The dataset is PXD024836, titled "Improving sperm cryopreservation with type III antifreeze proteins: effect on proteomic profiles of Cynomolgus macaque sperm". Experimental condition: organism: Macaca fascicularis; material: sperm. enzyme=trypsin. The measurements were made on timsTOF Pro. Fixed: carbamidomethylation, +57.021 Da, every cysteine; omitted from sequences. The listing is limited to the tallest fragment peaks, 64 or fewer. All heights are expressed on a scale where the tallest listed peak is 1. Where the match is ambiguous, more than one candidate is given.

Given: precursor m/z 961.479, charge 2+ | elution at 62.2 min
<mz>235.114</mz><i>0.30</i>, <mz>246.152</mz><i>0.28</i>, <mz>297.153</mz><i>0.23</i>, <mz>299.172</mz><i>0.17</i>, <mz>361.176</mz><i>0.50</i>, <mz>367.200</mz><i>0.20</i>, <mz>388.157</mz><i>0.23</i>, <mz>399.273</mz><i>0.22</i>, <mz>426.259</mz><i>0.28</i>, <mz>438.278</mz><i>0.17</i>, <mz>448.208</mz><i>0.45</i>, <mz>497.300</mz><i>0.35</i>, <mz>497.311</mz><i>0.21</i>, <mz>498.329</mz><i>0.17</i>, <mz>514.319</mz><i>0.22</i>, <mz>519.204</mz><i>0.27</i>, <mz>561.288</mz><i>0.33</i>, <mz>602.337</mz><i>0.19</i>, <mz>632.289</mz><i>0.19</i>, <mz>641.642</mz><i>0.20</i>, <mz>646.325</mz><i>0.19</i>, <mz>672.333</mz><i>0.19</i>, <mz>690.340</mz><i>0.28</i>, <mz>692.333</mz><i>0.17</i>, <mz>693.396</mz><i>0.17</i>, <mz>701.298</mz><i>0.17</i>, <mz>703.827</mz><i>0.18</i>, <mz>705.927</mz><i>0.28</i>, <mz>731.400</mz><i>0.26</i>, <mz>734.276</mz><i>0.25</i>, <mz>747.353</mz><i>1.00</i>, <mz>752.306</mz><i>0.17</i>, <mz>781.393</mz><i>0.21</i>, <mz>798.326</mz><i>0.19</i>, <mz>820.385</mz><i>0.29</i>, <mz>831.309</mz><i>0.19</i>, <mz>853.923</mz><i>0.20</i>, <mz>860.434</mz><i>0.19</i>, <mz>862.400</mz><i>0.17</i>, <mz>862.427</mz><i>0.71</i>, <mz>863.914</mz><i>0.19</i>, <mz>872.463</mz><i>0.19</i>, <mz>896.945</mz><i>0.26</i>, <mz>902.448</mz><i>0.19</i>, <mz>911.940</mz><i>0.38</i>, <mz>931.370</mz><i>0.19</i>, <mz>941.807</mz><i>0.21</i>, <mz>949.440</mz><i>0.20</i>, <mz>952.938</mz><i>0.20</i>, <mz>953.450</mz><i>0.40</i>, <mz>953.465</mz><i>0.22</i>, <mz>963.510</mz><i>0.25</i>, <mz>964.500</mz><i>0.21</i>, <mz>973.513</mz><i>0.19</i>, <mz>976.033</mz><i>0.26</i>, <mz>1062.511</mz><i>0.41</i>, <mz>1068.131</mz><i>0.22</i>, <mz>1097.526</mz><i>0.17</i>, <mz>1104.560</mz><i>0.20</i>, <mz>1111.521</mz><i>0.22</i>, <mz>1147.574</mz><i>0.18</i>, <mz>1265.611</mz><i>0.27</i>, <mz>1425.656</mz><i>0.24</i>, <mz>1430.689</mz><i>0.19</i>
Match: VVQVACYEILGELSGER
Confidence: confident, 99%
Close rivals: -
PTMs: only the fixed ones
Calculated monoisotopic mass: 1920.9615 Da
Intensity explained: 37%
Bonds covered: 13 of 16
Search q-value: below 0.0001
Precursor neutral mass: 1920.943 Da
Order not fixed by the main ion series: Q3-V4, G15-R17
Fragment matches:
y3: 361.176
b4: 426.259
y4: 448.208
b5: 497.311
y5: 561.288
y6-H2O: 672.333
y6: 690.340
y7: 747.353
b7: 820.385
y8: 860.434
y15++: 862.427
y16++: 911.940
b8: 949.440
y9: 973.513
b9: 1062.511
y11: 1265.611
y12: 1425.656